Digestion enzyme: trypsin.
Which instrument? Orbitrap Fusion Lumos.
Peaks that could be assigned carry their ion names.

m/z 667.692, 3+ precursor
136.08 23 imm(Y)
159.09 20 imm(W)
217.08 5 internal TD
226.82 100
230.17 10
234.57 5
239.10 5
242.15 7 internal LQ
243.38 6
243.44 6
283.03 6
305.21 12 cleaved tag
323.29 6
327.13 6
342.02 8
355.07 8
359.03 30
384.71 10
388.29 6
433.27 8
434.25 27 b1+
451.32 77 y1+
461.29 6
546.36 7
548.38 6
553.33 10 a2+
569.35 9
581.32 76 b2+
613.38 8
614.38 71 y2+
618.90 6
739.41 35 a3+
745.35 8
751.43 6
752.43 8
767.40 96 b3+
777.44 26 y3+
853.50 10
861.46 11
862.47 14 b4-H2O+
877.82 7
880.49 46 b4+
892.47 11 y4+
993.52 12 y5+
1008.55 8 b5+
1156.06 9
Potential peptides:
1) [+304.2071]-EFWLQTDYYK[+304.2071] (very strong, 99%)
Modifications: a TMTpro tag on the N-terminus and a TMTpro tag on K10; Formula: C84[13C]14H139N15[15N]4O25; Backbone bonds with an ion: 9 of 9; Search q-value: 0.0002; Stretches of unproven order: none